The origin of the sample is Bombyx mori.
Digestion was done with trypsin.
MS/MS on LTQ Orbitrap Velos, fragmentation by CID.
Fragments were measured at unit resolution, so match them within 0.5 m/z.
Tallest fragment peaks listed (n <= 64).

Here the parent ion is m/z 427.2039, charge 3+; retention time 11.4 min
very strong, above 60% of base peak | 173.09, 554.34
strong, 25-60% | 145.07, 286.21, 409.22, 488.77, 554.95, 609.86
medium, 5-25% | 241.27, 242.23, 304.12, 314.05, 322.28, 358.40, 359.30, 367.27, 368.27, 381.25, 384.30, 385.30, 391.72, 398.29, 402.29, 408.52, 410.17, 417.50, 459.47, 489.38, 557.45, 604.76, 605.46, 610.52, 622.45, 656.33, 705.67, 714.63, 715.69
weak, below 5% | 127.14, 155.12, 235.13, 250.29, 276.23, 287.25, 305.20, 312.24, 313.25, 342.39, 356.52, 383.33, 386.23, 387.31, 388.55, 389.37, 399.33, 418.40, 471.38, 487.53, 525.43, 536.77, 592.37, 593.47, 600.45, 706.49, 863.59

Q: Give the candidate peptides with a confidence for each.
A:
#1 ATMLQEM(ox)HFR, 99%

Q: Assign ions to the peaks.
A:
mz,ion
322.28,y2
459.47,y3
863.59,y6
488.77,y7++
554.34,y8++
604.76,y9++
173.09,b2
304.12,b3
417.50,b4
359.30,y5-H2O++
155.12,b2-H2O
286.21,b3-H2O
145.07,a2
276.23,a3
418.40,b4 isotope

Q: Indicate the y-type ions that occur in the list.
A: y2, y3, y6, y7, y8 and y9.

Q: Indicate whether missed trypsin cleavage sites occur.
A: No.

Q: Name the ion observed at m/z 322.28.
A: m/z 322.28 = y2; the last 2 residues (FR), charge 1+.